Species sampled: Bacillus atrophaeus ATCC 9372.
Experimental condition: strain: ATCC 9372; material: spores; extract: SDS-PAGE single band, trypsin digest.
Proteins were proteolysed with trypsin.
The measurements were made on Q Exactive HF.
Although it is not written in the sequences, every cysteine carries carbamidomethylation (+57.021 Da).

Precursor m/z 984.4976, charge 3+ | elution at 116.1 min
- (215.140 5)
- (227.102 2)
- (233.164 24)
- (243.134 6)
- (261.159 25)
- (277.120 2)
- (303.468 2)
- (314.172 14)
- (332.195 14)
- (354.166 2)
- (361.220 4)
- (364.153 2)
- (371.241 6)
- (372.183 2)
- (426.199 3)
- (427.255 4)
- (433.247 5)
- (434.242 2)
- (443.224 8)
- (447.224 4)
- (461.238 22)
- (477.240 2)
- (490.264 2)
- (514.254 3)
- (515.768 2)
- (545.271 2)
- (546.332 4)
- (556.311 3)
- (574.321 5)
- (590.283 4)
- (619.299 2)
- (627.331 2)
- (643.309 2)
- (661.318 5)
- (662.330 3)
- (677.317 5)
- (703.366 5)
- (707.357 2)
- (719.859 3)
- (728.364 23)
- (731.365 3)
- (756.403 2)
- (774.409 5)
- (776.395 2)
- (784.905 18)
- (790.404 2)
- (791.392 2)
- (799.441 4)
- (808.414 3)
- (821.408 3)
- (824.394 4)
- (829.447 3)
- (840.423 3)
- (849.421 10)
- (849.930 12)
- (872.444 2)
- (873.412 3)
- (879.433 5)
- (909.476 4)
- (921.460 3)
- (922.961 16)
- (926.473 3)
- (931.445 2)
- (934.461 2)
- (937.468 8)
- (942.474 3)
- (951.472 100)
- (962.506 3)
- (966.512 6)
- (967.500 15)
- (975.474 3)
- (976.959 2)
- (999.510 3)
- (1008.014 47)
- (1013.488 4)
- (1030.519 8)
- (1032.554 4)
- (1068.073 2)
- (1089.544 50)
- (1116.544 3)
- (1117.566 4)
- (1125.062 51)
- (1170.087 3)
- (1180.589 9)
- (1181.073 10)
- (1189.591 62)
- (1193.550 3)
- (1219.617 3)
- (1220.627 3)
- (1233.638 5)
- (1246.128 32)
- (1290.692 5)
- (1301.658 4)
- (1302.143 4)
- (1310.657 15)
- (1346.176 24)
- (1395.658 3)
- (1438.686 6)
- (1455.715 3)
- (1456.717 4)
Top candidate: FLAEIEAYIGFEIPQAEAPSREEVSR, probability 99%
PTMs: none
Formula: C133H203N33O43
Mass error: -0.1 ppm
Cleavages seen: 16 of 25
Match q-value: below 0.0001
Protein: ATP-dependent RNA helicase DbpA (dbpA, A0ABN3ZFV8)
Taxon: Bacillus atrophaeus
Residues the ladder does not order: F1-L2, P14-E17, A18-R21, V24-R26
Assigned peaks:
y17^2 951.472
y21^2 1189.591
y20^2 1125.062
y19^2 1089.544
y18^2 1008.014
y22^2 1246.128
b2 261.159
a2 233.164
y24^2 1346.176
y13^2 728.364
b4 461.238
y14^2 784.905
y16^2 922.961
y23^2 1310.657
int. LAE 314.172
b3 332.195
y15^2 iso1 849.930
y21-NH3^2 1181.073
y15^2 849.421
y21-H2O^2 1180.589
y9 1030.519
b8 937.468
b4-H2O 443.224
y13-NH3 1438.686
int. EI 243.134
a4 433.247
b5 574.321
b7 774.409
b6 703.366
int. EI-CO 215.140
a5 546.332
y23-H2O^2 1301.658
y3 361.220
int. LAEI 427.255
y23-NH3^2 1302.143
b9-H2O 1032.554
y9-NH3 1013.488
y13 iso1 1456.717
int. IGFE 447.224
a8 909.476
y13-NH3^2 719.859
y13 1455.715
y20-NH3^2 1116.544
b5-H2O 556.311
y15-H2O^2 840.423
y8-NH3 942.474
int. PQAE 426.199
y18-NH3^2 999.510
y4 490.264
y9^2 515.768
b7-H2O 756.403
y14-NH3^2 776.395
int. EAY 364.153
int. FE 277.120
y5 619.299